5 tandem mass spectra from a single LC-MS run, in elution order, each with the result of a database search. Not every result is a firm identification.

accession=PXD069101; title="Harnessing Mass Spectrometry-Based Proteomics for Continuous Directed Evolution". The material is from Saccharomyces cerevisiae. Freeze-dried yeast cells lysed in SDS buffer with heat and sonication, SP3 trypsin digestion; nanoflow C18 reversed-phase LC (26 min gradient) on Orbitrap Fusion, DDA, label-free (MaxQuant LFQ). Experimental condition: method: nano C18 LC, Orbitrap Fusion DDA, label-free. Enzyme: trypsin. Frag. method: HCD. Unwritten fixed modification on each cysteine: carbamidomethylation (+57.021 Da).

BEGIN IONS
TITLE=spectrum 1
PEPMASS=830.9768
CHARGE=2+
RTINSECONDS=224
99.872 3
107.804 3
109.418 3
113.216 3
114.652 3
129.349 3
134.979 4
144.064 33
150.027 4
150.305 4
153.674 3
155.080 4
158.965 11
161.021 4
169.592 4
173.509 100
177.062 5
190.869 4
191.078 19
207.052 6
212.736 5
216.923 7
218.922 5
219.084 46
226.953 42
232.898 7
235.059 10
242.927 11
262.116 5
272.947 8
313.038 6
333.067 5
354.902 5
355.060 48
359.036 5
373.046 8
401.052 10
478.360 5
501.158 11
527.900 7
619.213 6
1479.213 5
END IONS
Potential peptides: none found

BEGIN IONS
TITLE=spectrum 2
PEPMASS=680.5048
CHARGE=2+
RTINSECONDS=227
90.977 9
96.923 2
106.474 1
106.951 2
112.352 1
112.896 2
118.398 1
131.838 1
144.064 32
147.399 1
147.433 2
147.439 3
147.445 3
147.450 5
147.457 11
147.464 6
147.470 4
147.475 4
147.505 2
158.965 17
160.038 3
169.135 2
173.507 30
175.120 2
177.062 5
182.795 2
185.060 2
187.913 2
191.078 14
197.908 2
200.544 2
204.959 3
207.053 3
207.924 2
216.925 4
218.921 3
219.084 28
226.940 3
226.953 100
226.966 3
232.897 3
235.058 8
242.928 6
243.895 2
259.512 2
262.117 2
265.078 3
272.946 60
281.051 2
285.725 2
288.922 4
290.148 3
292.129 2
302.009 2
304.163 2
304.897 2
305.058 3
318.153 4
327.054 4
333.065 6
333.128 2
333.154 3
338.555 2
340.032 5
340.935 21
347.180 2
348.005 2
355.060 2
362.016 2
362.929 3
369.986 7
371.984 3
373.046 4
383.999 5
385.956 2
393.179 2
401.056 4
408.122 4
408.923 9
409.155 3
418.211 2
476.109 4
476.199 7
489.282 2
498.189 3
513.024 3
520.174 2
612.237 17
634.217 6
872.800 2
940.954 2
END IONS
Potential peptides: none found

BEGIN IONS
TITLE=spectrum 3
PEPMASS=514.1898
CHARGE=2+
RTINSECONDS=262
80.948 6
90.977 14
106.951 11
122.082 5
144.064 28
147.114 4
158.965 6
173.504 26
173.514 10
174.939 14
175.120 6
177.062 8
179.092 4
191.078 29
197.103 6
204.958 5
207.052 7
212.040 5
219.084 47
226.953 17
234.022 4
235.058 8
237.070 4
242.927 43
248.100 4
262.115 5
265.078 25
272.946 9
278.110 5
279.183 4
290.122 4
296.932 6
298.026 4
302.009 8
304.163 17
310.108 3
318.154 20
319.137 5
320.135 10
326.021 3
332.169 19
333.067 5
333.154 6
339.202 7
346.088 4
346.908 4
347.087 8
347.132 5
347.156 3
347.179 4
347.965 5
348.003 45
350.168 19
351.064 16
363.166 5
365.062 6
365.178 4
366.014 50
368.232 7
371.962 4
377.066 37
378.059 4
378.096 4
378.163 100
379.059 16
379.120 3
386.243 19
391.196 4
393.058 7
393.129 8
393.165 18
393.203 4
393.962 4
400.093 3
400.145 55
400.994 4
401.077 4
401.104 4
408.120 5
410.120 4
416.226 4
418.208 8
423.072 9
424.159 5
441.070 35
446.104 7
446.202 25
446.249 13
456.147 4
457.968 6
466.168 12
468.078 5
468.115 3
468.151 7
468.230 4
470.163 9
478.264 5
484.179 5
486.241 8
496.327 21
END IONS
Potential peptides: no reliable match

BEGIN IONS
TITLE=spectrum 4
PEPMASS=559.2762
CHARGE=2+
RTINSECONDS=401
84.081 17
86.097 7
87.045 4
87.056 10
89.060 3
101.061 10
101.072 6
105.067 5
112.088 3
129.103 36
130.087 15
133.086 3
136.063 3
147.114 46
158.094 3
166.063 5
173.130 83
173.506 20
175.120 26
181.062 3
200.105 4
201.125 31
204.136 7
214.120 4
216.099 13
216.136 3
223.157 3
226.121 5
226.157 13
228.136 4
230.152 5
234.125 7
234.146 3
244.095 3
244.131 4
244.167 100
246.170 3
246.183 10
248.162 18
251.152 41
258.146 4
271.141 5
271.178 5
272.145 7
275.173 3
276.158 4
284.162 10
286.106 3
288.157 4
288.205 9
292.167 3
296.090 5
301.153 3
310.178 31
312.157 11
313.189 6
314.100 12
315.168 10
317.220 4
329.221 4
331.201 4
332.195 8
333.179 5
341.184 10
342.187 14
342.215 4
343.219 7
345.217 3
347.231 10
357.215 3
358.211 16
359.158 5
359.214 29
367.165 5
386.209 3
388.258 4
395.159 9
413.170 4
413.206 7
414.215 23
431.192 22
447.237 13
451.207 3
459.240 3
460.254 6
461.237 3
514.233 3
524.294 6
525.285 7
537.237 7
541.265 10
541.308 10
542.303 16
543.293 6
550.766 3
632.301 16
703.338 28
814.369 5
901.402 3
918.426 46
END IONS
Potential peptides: none found

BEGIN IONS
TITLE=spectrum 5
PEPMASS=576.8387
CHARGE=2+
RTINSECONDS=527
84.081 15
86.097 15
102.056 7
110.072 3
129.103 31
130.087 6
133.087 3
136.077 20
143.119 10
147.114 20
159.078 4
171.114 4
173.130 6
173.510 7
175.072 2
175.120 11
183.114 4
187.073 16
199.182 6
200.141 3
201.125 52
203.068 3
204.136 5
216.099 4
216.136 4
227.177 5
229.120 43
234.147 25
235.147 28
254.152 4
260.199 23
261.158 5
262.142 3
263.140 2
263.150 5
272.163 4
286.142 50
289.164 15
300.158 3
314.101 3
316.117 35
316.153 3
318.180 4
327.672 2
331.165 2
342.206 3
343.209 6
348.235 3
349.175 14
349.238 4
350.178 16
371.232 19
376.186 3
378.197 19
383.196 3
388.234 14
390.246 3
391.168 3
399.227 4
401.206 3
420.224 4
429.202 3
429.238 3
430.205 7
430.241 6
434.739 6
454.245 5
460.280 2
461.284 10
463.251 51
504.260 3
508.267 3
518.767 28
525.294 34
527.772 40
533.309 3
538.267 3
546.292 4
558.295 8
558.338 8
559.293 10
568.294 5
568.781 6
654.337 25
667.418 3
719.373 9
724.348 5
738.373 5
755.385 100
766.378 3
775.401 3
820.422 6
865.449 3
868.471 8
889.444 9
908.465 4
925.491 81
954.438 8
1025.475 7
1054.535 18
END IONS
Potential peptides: no peptide assigned